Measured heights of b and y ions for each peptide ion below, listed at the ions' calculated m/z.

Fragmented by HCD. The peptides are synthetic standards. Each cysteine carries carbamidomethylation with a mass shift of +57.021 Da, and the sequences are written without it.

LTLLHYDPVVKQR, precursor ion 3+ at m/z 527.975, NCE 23
(215.139 0.08) [b2]
(363.735 1.00) [y6++]
(431.272 0.08) [y3]
(502.780 0.08) [y8++]
(530.341 0.17) [y4]
(571.309 0.33) [y9++]
(627.851 0.17) [y10++]
(684.393 0.21) [y11++]
(734.917 0.12) [y12++]
(856.456 0.33) [b7]

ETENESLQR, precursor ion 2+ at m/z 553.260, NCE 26
(175.119 0.35) [y1]
(231.098 0.15) [b2]
(303.178 0.47) [y2]
(360.140 0.04) [b3]
(373.693 0.06) [y6++]
(416.262 0.35) [y3]
(438.215 0.05) [y7++]
(474.183 0.02) [b4]
(488.738 0.08) [y8++]
(503.294 1.00) [y4]
(603.226 0.04) [b5]
(632.336 0.44) [y5]
(746.379 0.61) [y6]
(875.422 0.49) [y7]
(976.469 0.03) [y8]

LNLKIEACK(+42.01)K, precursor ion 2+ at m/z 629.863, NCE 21
(147.113 0.28) [y1]
(228.134 0.51) [b2]
(317.218 0.05) [y2]
(341.218 0.40) [b3]
(459.758 0.17) [y7++]
(469.313 0.19) [b4]
(477.249 0.15) [y3]
(516.299 0.57) [y8++]
(548.286 0.34) [y4]
(573.321 0.34) [y9++]
(582.397 0.35) [b5]
(677.329 0.61) [y5]
(711.440 0.26) [b6]
(782.477 0.05) [b7]
(790.413 1.00) [y6]
(918.508 0.50) [y7]
(1031.592 0.16) [y8]
(1112.613 0.24) [b9]

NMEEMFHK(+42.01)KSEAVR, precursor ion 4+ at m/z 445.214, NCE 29
(175.119 0.29) [y1]
(246.091 0.11) [b2]
(274.187 0.19) [y2]
(281.153 0.02) [y5++]
(332.858 0.22) [y8+++]
(345.224 0.48) [y3]
(381.880 0.21) [y9+++]
(425.561 0.33) [y10+++]
(430.253 0.72) [y7++]
(468.575 0.37) [y11+++]
(474.267 0.33) [y4]
(498.783 1.00) [y8++]
(511.589 0.19) [y12+++]
(555.269 0.04) [y13+++]
(561.299 0.76) [y5]
(572.317 0.95) [y9++]
(637.837 0.57) [y10++]
(689.394 0.34) [y6]
(702.359 0.29) [y11++]
(766.880 0.22) [y12++]
(859.500 0.25) [y7]

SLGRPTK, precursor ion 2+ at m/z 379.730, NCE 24
(147.113 0.09) [y1]
(201.123 0.16) [b2]
(258.145 0.01) [b3]
(279.672 0.03) [y5++]
(336.214 0.18) [y6++]
(345.213 0.03) [y3]
(414.246 0.03) [b4]
(558.336 1.00) [y5]
(612.346 0.07) [b6]
(671.420 0.05) [y6]

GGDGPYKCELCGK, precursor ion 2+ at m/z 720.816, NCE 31
(115.050 0.03) [b2]
(147.113 0.13) [y1]
(204.134 0.35) [y2]
(230.077 0.03) [b3]
(287.099 0.04) [b4]
(364.165 0.38) [y3]
(477.249 0.14) [y4]
(482.695 0.03) [b9++]
(547.215 0.06) [b6]
(577.770 0.23) [y9++]
(606.292 1.00) [y5]
(663.794 0.14) [y11++]
(675.310 0.11) [b7]
(692.305 0.10) [y12++]
(766.322 0.29) [y6]
(835.340 0.04) [b8]
(894.417 0.19) [y7]
(964.383 0.16) [b9]
(1057.480 0.08) [y8]
(1077.467 0.19) [b10]
(1154.533 0.07) [y9]
(1237.498 0.10) [b11]
(1294.519 0.04) [b12]

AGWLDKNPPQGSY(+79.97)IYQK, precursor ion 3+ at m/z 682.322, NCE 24
(129.066 0.03) [b2]
(147.113 0.18) [y1]
(315.145 0.38) [b3]
(428.229 0.13) [b4]
(441.727 0.04) [b8++]
(469.705 0.05) [y7++]
(543.256 0.04) [b5]
(554.283 0.05) [b10++]
(582.260 0.24) [y9++]
(630.787 1.00) [y10++]
(671.351 0.05) [b6]
(687.808 0.05) [y11++]
(751.856 0.21) [y12++]
(785.394 0.47) [b7]
(809.369 0.95) [y13++]
(865.911 0.83) [y14++]
(881.380 0.09) [y6]
(882.447 0.05) [b8]
(938.402 0.33) [y7]
(958.951 0.08) [y15++]
(987.461 0.05) [y16++]
(1163.513 0.12) [y9]
(1260.566 0.10) [y10]